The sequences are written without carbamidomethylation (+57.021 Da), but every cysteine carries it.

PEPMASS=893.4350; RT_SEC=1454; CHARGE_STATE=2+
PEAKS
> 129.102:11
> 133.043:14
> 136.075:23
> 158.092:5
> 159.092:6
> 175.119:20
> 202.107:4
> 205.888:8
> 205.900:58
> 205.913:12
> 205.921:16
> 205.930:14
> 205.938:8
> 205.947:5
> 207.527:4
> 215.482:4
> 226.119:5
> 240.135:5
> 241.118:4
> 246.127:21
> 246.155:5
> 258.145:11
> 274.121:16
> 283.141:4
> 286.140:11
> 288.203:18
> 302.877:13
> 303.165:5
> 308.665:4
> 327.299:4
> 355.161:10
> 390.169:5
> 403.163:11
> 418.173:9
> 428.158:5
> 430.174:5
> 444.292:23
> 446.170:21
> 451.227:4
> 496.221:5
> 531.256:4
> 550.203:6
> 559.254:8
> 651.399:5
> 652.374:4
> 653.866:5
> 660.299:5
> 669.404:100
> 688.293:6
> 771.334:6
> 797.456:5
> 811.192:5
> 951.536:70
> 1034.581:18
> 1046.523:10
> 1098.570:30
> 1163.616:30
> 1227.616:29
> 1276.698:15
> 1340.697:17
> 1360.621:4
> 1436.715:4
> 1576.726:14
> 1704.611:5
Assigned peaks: 175.119: y1, 288.203: y2, 444.292: y4, 669.404: y6, 797.456: y7, 951.536: y9, 1098.570: y10, 1227.616: y11, 1340.697: y12, 286.140: b3, 446.170: b4, 559.254: b5, 688.293: b6, 158.092: y1-NH3, 652.374: y6-NH3, 1163.616: y11-CH4SO, 1276.698: y12-CH4SO, 428.158: b4-H2O, 771.334: b7-CH4SO, 258.145: a3, 418.173: a4, 531.256: a5, 660.299: a6, 226.119: int PQ, 246.127: int IC-CO, 274.121: int IC, 283.141: int GPQ, 390.169: int LEM[Oxidation], 403.163: int CLE, 430.174: int M[Oxidation]GPQ, 451.227: int PQPQ, 550.203: int CLEM[Oxidation], 133.043: imm. C(cam)
Peptide call: N[Deamidated]GICLEM[Oxidation]GPQPQGVLR - 0.98
Mods: deamidation on N1 and oxidation on M7
Precursor mass error: +0.3 ppm
Source protein: N-acyl-aromatic-L-amino acid amidohydrolase (carboxylate-forming) (Acy3, Q91XE4)
Residues: 172-187
Taxon: Mus musculus
Order not fixed by the main ion series: N1-I3, G8-P9, P11-Q12, G13-V14

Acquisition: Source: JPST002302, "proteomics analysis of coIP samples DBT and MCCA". Sample: Mus musculus. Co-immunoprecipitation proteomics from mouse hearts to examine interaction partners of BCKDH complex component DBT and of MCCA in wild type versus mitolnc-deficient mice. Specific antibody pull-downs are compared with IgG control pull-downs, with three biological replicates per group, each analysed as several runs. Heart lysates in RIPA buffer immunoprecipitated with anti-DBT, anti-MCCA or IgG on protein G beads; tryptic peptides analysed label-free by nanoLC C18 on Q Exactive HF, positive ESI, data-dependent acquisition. The sample: genotype: wild type; treatment: IgG control pull-down. The protease here was trypsin. Fragmentation by HCD.